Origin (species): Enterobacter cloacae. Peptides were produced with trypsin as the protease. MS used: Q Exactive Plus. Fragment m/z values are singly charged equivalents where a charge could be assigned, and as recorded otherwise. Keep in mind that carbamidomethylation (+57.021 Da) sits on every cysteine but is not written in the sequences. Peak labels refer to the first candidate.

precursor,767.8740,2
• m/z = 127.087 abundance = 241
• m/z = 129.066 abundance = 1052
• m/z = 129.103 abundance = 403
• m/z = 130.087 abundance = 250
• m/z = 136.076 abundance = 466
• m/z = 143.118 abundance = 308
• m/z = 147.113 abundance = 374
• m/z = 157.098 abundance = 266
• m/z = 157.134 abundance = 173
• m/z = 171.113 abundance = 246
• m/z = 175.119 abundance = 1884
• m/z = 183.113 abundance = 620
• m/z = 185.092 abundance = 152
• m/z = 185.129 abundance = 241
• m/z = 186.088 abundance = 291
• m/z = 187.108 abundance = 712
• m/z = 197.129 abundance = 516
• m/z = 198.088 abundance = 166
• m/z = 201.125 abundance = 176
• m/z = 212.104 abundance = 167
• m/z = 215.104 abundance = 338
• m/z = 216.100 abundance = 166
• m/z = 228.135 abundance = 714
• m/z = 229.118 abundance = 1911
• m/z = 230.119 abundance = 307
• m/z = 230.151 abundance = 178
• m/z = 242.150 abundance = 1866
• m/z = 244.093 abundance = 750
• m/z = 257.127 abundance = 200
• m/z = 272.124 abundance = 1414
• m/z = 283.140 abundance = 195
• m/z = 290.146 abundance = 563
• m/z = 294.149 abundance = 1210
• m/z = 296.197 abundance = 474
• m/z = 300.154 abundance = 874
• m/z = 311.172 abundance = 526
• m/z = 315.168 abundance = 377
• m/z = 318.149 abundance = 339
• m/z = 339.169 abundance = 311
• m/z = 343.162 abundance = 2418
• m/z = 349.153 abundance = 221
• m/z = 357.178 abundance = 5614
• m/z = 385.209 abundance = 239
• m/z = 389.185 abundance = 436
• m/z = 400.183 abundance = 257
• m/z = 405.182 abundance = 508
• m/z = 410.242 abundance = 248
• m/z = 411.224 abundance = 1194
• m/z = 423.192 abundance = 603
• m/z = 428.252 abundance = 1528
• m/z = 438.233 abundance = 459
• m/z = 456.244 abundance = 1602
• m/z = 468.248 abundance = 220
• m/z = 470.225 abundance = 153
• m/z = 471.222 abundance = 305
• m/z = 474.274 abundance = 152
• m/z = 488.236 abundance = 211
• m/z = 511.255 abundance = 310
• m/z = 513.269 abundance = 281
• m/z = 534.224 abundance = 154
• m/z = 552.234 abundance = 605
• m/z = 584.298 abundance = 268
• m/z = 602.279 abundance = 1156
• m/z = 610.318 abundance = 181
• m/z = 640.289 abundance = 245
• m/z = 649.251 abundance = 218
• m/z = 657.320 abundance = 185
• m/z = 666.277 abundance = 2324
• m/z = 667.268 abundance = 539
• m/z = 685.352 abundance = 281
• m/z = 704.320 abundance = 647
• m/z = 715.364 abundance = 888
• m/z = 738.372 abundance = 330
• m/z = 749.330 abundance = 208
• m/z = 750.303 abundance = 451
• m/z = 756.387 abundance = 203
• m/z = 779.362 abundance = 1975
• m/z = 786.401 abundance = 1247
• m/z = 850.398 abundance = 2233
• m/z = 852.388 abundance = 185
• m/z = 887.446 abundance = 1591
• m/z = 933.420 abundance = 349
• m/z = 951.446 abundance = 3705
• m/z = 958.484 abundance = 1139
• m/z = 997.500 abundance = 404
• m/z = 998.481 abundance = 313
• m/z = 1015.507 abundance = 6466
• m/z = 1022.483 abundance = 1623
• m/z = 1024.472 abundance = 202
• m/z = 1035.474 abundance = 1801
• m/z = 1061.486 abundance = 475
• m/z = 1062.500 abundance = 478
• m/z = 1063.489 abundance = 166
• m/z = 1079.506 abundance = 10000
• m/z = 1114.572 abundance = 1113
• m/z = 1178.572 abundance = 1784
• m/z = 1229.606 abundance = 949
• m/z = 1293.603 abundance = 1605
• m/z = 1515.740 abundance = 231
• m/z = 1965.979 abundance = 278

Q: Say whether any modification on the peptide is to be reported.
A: Yes. Present: oxidation on M14.

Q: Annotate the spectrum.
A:
y1 +K: 147.113
y2 +M(ox): 294.149
y3 +E: 423.192
y4 +E: 552.234
y5 +N: 666.277
y6 +I: 779.362
y7 +A: 850.398
y8 +T: 951.446
y9 +A: 1022.483
y10 +G: 1079.506
y11 +V: 1178.572
y12 +D: 1293.603
b2 +GA: 129.066
b3 +L: 242.150
b4 +D: 357.178
b5 +V: 456.244
b6 +G: 513.269
b8 +AT: 685.352
b9 +A: 756.387
y1-H2O: 129.103
y1-NH3: 130.087
y2-CH4SO: 230.151
y3-H2O: 405.182
y4-CH4SO: 488.236
y4-H2O: 534.224
y5-CH4SO: 602.279
y5-NH3: 649.251
y6-CH4SO: 715.364
y7-CH4SO: 786.401
y8-CH4SO: 887.446
y9-CH4SO: 958.484
y10-CH4SO: 1015.507
y10-H2O: 1061.486
y11-CH4SO: 1114.572
y12-CH4SO: 1229.606
b4-H2O: 339.169
b5-H2O: 438.233
b9-H2O: 738.372
a5: 428.252
internal-VG: 157.098
internal-AL-CO: 157.134
internal-AL: 185.129
internal-DV-CO: 187.108
internal-LD-CO: 201.125
internal-DV: 215.104
internal-NE-CO: 216.100
internal-IN: 228.135
internal-LD: 229.118
internal-NE: 244.093
internal-DVG: 272.124
internal-ALD: 300.154
internal-DVGA: 343.162
internal-LDVG: 385.209

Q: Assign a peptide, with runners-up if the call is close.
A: GALDVGATAINEEM(ox)K
Certainty: very strong, 99%

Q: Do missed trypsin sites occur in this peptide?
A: Missed cleavages: none.